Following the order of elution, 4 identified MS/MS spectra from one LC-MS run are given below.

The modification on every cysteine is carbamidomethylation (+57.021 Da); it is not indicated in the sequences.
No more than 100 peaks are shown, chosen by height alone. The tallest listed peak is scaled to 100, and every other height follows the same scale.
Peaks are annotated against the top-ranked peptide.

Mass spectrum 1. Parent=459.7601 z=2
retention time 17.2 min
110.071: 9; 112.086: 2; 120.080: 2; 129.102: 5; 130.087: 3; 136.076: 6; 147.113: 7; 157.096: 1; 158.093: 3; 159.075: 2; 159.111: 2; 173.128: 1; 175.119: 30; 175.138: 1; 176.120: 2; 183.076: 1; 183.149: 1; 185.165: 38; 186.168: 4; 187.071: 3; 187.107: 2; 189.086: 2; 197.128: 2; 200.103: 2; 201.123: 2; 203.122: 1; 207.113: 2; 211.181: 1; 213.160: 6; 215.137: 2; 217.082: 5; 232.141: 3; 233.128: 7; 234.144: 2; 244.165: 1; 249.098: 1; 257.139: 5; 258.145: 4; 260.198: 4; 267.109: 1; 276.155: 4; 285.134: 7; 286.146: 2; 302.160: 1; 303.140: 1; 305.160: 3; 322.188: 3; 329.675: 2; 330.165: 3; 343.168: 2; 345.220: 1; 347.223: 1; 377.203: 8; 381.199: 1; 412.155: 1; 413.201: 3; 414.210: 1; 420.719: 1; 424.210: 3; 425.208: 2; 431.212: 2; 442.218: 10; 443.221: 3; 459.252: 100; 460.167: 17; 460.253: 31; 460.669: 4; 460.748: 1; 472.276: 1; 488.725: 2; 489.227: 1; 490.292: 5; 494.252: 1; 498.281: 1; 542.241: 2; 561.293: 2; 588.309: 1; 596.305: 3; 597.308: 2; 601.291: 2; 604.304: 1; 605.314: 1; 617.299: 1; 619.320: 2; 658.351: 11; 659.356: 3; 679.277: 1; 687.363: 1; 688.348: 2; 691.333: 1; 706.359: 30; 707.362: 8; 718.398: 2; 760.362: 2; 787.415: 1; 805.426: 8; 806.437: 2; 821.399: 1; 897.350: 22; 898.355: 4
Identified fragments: [(147.113, "y1 +K"), (276.155, "y2 +E"), (377.203, "y3 +T"), (490.292, "y4 +L"), (706.359, "y6 +SE"), (805.426, "y7 +V"), (213.160, "b2 +LV"), (129.102, "y1-H2O"), (130.087, "y1-NH3"), (258.145, "y2-H2O"), (472.276, "y4-H2O"), (688.348, "y6-H2O"), (787.415, "y7-H2O"), (185.165, "a2"), (330.165, "SEL internal"), (431.212, "SELT internal"), (186.168, "a2 isotope"), (707.362, "y6 isotope"), (806.437, "y7 isotope")]
Match: LVSELTEK
Match confidence: almost certain, 99%
Other possibilities: -

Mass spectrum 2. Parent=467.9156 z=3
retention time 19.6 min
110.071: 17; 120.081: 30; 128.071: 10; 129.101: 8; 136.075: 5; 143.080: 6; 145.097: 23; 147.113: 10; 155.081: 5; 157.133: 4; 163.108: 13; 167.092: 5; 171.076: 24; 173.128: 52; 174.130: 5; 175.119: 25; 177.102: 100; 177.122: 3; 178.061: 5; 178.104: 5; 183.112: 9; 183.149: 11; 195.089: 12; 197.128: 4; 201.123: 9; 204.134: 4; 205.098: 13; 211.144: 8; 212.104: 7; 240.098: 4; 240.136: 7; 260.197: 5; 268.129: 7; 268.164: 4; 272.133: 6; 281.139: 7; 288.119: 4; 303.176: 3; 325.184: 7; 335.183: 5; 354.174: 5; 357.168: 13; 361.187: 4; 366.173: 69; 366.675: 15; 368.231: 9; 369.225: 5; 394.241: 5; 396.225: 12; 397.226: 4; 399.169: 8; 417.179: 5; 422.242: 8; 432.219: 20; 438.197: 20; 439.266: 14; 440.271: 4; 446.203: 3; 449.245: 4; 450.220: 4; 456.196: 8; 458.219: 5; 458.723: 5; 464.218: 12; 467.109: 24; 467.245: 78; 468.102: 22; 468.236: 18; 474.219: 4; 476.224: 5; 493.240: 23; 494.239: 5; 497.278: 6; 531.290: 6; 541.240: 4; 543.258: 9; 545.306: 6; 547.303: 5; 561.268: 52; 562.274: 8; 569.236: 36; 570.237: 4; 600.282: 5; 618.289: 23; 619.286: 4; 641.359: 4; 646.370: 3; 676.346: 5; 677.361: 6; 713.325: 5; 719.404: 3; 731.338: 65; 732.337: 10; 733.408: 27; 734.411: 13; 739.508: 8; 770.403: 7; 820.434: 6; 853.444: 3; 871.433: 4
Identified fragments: [(175.119, "y1 +R"), (361.187, "y3 +GE"), (432.219, "y4 +A"), (531.290, "y5 +V"), (641.359, "b5"), (770.403, "b6 +E"), (853.444, "b7-H2O")]
Match: IRELEETVAGER
Match confidence: highly likely, 90%
Other possibilities: -

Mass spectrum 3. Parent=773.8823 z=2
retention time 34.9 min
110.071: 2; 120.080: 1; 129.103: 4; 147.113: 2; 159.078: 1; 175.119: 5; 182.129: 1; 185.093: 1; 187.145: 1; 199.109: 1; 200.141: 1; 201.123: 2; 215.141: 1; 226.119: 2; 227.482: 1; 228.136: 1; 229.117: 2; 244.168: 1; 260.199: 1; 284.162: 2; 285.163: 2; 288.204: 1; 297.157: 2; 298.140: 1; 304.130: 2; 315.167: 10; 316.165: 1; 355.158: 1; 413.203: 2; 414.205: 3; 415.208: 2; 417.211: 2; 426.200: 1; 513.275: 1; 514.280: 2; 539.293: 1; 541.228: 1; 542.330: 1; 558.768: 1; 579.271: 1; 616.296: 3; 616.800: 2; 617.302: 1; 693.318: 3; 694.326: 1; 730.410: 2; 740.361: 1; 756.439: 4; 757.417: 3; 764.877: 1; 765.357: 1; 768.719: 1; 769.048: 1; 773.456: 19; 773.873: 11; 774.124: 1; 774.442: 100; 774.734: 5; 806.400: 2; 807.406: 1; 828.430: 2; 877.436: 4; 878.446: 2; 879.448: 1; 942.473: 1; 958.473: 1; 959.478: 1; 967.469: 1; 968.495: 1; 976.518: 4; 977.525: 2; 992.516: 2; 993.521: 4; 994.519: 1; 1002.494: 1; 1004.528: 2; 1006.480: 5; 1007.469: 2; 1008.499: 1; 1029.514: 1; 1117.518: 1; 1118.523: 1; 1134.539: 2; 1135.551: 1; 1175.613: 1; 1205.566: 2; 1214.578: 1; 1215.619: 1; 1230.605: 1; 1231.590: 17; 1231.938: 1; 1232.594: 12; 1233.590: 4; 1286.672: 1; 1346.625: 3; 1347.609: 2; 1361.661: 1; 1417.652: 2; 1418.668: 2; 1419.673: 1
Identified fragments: [(175.119, "y1 +R"), (579.271, "y4 +CLM"), (693.318, "y5 +N"), (806.400, "y6 +I"), (877.436, "y7 +A"), (1006.480, "y8 +E"), (1134.539, "y9 +Q"), (1231.590, "y10 +P"), (616.296, "y10²⁺"), (1346.625, "y11 +D"), (1417.652, "y12 +A"), (200.141, "b2 +KA"), (315.167, "b3 +D"), (740.361, "b7"), (967.469, "b9 +IN"), (1117.518, "y9-NH3"), (558.768, "y9-H2O²⁺"), (1214.578, "y10-NH3"), (182.129, "b2-H2O"), (297.157, "b3-H2O"), (298.140, "b3-NH3"), (764.877, "p-NH3²⁺"), (355.158, "PQE internal"), (426.200, "PQEA internal"), (616.800, "y10²⁺ isotope"), (617.302, "y10²⁺ 2nd isotope"), (694.326, "y5 isotope"), (807.406, "y6 isotope"), (878.446, "y7 isotope"), (879.448, "y7 2nd isotope"), (1118.523, "y9-NH3 isotope"), (1135.551, "y9 isotope"), (1232.594, "y10 isotope"), (1233.590, "y10 2nd isotope")]
Match: KADPQEAINCLMR with an M+1 precursor
Match confidence: highly likely, 90%
Other possibilities: -

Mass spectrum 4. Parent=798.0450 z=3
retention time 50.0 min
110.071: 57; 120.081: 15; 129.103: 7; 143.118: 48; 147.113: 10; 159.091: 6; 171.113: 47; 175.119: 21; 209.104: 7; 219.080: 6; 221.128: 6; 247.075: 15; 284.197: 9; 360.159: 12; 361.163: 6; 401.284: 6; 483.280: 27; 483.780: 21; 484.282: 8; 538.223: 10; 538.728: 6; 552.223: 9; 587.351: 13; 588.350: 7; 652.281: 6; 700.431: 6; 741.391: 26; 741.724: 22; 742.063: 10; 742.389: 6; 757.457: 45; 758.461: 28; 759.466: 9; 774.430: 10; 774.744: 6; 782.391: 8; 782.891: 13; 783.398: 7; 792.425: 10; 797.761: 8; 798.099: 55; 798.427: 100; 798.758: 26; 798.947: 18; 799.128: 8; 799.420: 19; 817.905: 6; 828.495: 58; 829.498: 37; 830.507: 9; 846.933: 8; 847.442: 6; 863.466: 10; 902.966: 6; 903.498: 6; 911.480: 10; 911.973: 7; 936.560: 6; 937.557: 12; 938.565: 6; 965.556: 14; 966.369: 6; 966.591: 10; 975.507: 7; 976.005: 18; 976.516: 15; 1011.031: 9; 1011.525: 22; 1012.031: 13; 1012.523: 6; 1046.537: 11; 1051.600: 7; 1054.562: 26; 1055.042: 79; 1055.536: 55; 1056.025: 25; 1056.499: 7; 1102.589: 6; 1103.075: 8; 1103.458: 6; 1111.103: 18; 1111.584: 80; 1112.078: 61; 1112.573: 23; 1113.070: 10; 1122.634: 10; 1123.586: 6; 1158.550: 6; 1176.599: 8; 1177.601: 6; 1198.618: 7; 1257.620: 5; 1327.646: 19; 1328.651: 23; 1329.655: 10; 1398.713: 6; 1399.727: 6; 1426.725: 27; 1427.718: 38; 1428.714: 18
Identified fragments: [(147.113, "y1 +K"), (903.498, "y7"), (1176.599, "y9 +SW"), (1426.725, "y11 +HL"), (966.369, "b8"), (1103.458, "b9 +H"), (552.223, "b9²⁺"), (652.281, "b11²⁺ +LS"), (129.103, "y1-H2O"), (221.128, "a2"), (110.071, "imm H"), (120.081, "imm F"), (159.091, "imm W"), (1177.601, "y9 isotope"), (1427.718, "y11 isotope"), (1428.714, "y11 2nd isotope")]
Match: FTDDDRTDHLSWEWNLTIK
Match confidence: highly likely, 90%
Other possibilities: -
Likely interfering peptide: AVLSAEQLRDDEVHAGLGELLR, charge 3, m/z 797.76; its peaks: b2 171.113, y1 175.119, b3 284.197, y3 401.284, y5 587.351, y6 700.431, y7 757.457, y8 828.495, y9 965.556, b12 1327.646

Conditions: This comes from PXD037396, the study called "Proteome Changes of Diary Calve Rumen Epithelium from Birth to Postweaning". This sample is of Bos taurus origin. Sample conditions: strain: Holstein; material: rumen epithelium. Proteolysis was carried out with trypsin. Instrument: Q Exactive HF; fragmentation: HCD.